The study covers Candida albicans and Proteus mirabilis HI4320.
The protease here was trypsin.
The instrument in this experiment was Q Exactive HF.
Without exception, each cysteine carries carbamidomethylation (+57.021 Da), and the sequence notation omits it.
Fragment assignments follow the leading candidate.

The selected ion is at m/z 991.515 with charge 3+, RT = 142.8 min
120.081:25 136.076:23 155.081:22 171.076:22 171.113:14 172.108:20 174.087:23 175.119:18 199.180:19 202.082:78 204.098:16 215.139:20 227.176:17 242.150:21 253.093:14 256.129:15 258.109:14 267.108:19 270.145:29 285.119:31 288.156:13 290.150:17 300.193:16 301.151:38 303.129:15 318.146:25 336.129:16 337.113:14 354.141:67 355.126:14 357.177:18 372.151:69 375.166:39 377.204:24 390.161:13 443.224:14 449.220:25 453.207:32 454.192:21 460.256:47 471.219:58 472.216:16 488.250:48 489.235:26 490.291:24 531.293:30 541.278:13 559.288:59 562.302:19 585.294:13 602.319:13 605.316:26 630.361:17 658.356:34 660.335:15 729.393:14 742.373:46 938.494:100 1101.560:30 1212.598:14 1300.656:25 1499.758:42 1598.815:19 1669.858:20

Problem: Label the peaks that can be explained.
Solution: y3 (377.204); y4 (490.291); y5 (605.316); y6 (742.373); y8 (938.494); y9 (1101.560); y11 (1300.656); y13 (1499.758); y14 (1598.815); y15 (1669.858); b2 (202.082); b3 (303.129); b4 (390.161); b5 (489.235); b6 (602.319); y10-NH3 (1212.598); b3-H2O (285.119); b4-H2O (372.151); b5-H2O (471.219); b6-NH3 (585.294); a2 (174.087); internal PG (155.081); internal GL (171.113); internal II-CO (199.180); internal IT (215.139); internal II (227.176); internal GLA (242.150); internal HD (253.093); internal TPG (256.129); internal TSV-H2O (270.145); internal TSV (288.156); internal SVI (300.193); internal PGY (318.146); internal PGYG (375.166); internal QYPV (488.250); internal PGYGLA (559.288); internal PVHDI (562.302); immonium Y (136.076)

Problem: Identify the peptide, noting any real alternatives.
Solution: NSTSVIITPGYGLAVAQAQYPVHDITEK
ID confidence: 0.99

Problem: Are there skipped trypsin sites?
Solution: No, none.